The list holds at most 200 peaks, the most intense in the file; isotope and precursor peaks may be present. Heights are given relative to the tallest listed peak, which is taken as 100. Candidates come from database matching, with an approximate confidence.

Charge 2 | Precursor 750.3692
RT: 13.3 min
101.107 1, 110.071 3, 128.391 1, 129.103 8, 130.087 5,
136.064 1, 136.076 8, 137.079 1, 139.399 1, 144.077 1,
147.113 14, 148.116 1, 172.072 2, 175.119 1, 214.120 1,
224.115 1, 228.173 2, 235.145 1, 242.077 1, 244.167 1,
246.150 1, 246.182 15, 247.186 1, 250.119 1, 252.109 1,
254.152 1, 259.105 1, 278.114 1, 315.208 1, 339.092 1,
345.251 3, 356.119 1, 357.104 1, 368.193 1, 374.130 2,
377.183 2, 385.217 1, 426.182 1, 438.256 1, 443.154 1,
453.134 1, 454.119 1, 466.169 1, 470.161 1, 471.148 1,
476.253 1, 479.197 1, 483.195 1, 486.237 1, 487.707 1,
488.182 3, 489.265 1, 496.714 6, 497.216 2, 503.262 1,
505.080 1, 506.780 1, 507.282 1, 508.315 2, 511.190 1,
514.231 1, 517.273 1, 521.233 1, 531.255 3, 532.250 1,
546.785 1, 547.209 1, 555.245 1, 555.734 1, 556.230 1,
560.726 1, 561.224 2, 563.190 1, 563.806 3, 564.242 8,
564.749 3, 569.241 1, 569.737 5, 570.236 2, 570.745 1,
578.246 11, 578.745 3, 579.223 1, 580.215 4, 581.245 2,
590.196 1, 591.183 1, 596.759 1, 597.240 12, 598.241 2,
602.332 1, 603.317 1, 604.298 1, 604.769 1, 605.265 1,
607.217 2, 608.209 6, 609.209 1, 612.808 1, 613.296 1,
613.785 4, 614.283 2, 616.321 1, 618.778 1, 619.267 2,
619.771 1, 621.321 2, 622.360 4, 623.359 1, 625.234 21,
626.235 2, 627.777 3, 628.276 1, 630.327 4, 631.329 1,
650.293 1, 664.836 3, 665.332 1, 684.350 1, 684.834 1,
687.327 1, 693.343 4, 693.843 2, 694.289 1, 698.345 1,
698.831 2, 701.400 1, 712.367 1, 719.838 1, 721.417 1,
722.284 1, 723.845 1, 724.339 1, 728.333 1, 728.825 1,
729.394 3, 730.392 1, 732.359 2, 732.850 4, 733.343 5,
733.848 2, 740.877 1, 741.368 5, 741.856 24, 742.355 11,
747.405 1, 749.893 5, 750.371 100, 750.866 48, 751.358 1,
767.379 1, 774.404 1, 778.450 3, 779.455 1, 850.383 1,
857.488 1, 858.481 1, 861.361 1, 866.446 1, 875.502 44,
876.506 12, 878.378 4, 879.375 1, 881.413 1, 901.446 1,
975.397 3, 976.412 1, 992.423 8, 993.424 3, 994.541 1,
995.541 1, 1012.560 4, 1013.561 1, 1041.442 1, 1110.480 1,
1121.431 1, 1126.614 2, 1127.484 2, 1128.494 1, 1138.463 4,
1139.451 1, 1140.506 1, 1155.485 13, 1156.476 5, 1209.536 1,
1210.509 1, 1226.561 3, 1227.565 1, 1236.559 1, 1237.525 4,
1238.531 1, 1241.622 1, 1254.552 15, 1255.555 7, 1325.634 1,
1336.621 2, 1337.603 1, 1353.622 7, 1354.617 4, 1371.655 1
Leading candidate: NGSDNHPGVNYVVK (99%)
Elemental formula: C64H98N20O22
Monoisotopic mass: 1498.7165 Da
Precursor mass error: +4.9 ppm
Bonds covered: 12 of 13
From protein: DNA-directed RNA polymerase subunit Rpo1N (rpoA1, Q6LXI8)
Taxon: Methanococcus maripaludis
Neutral mass: 1498.724 Da
Residues the ladder does not order: G8-V9
Peak annotations:
- 101.107: imm. K
- 110.071: imm. H
- 129.103: y(1)-H2O
- 130.087: y(1)-NH3
- 136.076: imm. Y
- 137.079: imm. Y M+1
- 144.077: a(2)
- 147.113: y(1)
- 148.116: y(1) M+1
- 172.072: b(2)
- 214.120: VN internal
- 224.115: NH-CO internal
- 228.173: y(2)-H2O
- 242.077: b(3)-NH3
- 246.182: y(2)
- 247.186: y(2) M+1
- 250.119: NY-CO internal
- 252.109: NH internal
- 254.152: PGV internal
- 259.105: b(3)
- 278.114: NY internal
- 345.251: y(3)
- 356.119: b(4)-H2O
- 357.104: b(4)-NH3
- 368.193: PGVN internal
- 374.130: b(4)
- 377.183: VNY internal
- 438.256: y(8)++
- 470.161: b(5)-H2O
- 471.148: b(5)-NH3
- 476.253: VNYV internal
- 487.707: b(10)-H2O++
- 496.714: b(10)++
- 497.216: b(10)++ M+1
- 506.780: y(9)++
- 507.282: y(9)++ M+1
- 508.315: y(4)
- 531.255: PGVNY internal
- 563.806: y(10)++
- 569.241: b(11)-H2O++
- 569.737: b(11)-NH3++
- 570.236: b(11)-NH3++ M+1
- 578.246: b(11)++
- 578.745: b(11)++ M+1
- 597.240: a(6)
- 598.241: a(6) M+1
- 608.209: b(6)-NH3
- 609.209: b(6)-NH3 M+1
- 612.808: y(11)-NH3++
- 618.778: b(12)-H2O++
- 619.267: b(12)-NH3++
- 619.771: b(12)-NH3++ M+1
- 621.321: y(11)++
- 622.360: y(5)
- 623.359: y(5) M+1
- 625.234: b(6)
- 626.235: b(6) M+1
- 627.777: b(12)++
- 628.276: b(12)++ M+1
- 630.327: PGVNYV internal
- 631.329: PGVNYV internal M+1
- 664.836: y(12)++
- 684.834: y(13)-NH3++
- 693.343: y(13)++
- 693.843: y(13)++ M+1
- 694.289: a(7)
- 722.284: b(7)
- 741.368: p-H2O++
- 741.856: p-NH3++
- 742.355: p-NH3++ M+1
- 750.371: p++
- 750.866: p++ M+1
- 778.450: y(7)
- 779.455: y(7) M+1
- 850.383: a(9)
- 858.481: y(8)-NH3
- 875.502: y(8)
- 876.506: y(8) M+1
- 878.378: b(9)
- 879.375: b(9) M+1
- 975.397: b(10)-NH3
- 992.423: b(10)
- 993.424: b(10) M+1
- 1012.560: y(9)
- 1013.561: y(9) M+1
- 1126.614: y(10)
- 1127.484: a(11)
- 1128.494: a(11) M+1
- 1138.463: b(11)-NH3
- 1155.485: b(11)
- 1226.561: a(12)
- 1227.565: a(12) M+1
- 1237.525: b(12)-NH3
- 1238.531: b(12)-NH3 M+1
- 1241.622: y(11)
- 1254.552: b(12)
- 1255.555: b(12) M+1
- 1325.634: a(13)
- 1353.622: b(13)
- 1354.617: b(13) M+1

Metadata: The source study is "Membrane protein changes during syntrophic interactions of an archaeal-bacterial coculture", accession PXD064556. The study's record names Nitratidesulfovibrio vulgaris str. Hildenborough and Methanococcus maripaludis S2. Experimental condition: material: whole cells; medium: CCMA medium, anaerobic, 37 °C; time: stationary phase. Proteolytic enzyme: trypsin. Acquisition details: instrument Orbitrap Exploris 480, fragmentation HCD.